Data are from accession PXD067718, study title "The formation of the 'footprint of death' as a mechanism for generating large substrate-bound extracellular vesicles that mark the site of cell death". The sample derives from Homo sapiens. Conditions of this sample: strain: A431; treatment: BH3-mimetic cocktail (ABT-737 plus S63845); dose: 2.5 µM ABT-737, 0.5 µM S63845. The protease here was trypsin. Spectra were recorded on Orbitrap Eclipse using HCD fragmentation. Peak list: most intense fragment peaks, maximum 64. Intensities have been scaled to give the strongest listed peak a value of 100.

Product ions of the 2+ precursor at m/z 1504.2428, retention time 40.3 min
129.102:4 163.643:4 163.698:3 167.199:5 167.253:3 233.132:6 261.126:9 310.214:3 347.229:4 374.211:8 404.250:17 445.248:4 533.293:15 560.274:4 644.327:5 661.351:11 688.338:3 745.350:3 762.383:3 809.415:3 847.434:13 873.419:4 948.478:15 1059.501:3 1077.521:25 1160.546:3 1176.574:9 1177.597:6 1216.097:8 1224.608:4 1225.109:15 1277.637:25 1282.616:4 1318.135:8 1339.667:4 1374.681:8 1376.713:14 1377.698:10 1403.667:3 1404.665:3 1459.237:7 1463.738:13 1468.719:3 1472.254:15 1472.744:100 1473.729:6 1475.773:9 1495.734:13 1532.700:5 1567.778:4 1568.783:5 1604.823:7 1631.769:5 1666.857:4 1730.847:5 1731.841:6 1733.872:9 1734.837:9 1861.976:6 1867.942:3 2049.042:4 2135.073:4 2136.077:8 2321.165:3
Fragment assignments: [(347.23, "y3"), (404.25, "y4"), (533.29, "y5"), (661.35, "y6"), (847.43, "y7"), (948.48, "y8"), (1077.52, "y9"), (1176.57, "y10"), (1277.64, "y11"), (1376.71, "y12"), (1475.77, "y13"), (1604.82, "y14"), (1733.87, "y15"), (1861.98, "y16"), (2135.07, "y18"), (1224.61, "y21^2"), (261.13, "b2"), (374.21, "b3"), (445.25, "b4"), (560.27, "b5"), (688.34, "b6"), (745.35, "b7"), (873.42, "b8"), (1403.67, "b12"), (1532.70, "b13"), (1631.77, "b14"), (1730.85, "b15"), (129.10, "y1-H2O"), (644.33, "y6-NH3"), (1059.50, "y9-H2O"), (1216.10, "y21-NH3^2"), (310.21, "b3-CH4SO"), (809.42, "b8-CH4SO"), (1339.67, "b12-CH4SO"), (1567.78, "b14-CH4SO"), (233.13, "a2"), (1495.73, "precursor-NH3^2"), (1404.67, "b12+i"), (1568.78, "b14-CH4SO+i"), (1731.84, "b15+i"), (2136.08, "y18+i")]
Call: M(ox)LLADQGQSWKEEVVTVETWQEGSLK - secure
Elemental formula: C132H207N33O45S
Calculated mass: 3006.4645 Da
Explained intensity: 57%
Backbone bonds with an ion: 21 of 25
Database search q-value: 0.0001
Protein match: Glutathione S-transferase P (GSTP1, P09211)
Protein's organism: Homo sapiens
Measured neutral mass: 3006.471 Da
Order not fixed by the main ion series: M1-L2, S9-W10, S24-K26